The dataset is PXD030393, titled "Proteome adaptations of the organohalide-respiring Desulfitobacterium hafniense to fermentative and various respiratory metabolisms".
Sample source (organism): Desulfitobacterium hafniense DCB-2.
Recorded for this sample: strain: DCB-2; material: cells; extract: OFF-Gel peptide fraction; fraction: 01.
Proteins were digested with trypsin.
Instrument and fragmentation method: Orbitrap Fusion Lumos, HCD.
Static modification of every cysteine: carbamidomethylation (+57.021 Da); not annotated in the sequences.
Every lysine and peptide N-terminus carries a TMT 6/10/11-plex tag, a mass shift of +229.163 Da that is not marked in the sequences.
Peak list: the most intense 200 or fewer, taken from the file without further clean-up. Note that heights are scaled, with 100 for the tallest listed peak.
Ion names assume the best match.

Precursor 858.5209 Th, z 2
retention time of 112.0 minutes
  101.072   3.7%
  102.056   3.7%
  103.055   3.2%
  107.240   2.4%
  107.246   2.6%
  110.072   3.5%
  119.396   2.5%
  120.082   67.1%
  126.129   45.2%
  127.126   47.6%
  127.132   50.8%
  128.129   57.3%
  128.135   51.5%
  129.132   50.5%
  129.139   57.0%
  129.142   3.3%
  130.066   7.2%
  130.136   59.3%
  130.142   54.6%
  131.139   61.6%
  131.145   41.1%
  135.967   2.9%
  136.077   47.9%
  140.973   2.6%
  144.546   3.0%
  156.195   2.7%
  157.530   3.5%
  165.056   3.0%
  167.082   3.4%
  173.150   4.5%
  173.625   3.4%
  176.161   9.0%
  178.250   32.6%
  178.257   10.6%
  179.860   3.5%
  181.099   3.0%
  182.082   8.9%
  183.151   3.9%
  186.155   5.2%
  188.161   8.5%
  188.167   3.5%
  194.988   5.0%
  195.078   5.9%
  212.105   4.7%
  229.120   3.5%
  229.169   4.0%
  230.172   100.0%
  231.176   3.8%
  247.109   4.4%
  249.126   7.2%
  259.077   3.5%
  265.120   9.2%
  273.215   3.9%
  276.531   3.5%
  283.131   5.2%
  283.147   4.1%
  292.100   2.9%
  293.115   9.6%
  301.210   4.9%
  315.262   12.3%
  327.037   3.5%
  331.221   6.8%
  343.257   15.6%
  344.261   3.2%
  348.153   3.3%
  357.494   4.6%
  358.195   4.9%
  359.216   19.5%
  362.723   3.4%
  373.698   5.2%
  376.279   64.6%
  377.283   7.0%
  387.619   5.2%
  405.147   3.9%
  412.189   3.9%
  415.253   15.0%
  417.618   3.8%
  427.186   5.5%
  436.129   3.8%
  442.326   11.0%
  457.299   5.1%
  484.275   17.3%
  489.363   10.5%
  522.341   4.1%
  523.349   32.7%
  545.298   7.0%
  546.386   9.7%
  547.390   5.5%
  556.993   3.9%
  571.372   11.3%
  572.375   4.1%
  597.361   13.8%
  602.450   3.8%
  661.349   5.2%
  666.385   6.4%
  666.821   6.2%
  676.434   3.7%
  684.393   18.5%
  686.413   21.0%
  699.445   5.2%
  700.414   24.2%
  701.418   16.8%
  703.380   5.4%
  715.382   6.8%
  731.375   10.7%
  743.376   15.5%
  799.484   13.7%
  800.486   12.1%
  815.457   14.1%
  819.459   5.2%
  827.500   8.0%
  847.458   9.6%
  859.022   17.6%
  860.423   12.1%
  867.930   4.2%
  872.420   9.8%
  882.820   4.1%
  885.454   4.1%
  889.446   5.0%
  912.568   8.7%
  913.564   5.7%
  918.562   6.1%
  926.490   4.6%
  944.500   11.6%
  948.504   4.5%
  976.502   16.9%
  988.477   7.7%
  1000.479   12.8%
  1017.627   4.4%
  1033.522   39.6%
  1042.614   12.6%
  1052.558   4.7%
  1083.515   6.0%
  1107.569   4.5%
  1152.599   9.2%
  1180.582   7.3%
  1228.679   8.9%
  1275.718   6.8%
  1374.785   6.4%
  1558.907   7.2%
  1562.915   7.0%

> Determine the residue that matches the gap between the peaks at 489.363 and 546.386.
Gap of 57.023 observed, consistent with residue mass 57.021 for glycine (G).

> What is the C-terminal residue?
K, lysine.

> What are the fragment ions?
intact tag at 230.172, y1 at 376.279, tag reporter at 131.139, tag reporter at 130.136, tag reporter at 128.129, tag reporter at 129.139, tag reporter at 130.142, tag reporter at 128.135, tag reporter at 127.132, tag reporter at 129.132, tag reporter at 127.126, tag reporter at 126.129, tag reporter at 131.145, b4 at 700.414, b4 13C at 701.418, b1 at 343.257, b5 at 799.484, a1 at 315.262, b5 13C at 800.486, b3 at 571.372, b2 at 442.326, y2 at 489.363, y3 at 546.386, b6 at 912.568, y1 13C at 377.283, b6 13C at 913.564, y3 13C at 547.390, b3 13C at 572.375, intact tag 13C at 231.176, E immonium at 102.056, tag reporter at 129.142, b1 13C at 344.261

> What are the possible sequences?
  LVEEVIEEGIK, very strong